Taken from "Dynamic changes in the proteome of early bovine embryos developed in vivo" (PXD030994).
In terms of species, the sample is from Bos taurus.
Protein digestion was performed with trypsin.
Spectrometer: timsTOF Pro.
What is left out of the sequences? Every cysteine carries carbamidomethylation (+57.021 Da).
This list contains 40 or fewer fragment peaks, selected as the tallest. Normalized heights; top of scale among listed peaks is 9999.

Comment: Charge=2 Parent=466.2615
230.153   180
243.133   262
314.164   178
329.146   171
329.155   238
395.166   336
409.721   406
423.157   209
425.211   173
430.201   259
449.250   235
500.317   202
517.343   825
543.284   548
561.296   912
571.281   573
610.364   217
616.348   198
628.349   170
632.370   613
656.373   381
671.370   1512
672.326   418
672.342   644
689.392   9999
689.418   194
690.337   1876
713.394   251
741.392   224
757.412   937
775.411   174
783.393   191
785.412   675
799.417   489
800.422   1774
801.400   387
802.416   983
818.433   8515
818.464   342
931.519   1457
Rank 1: LEGDRLTK
ID confidence: firm
Lower-ranked matches: none found
PTMs: none; Molecular formula: C39H70N12O14; Calculated monoisotopic mass: 930.5134 Da; Error: -5.4 ppm; Explained intensity: 69%; Neutral mass: 930.508 Da; Residues the ladder does not order: L6-T7
Interpreted peaks: b2 at 243.133; internal GDR at 329.155; y7++ at 409.721; y4-NH3 at 500.317; y4 at 517.343; a5 at 543.284; b5 at 571.281; y5 at 632.370; y6 at 689.392; b7 at 785.412; y7-H2O at 800.422; y7-NH3 at 801.400; y7 at 818.433; precursor at 931.519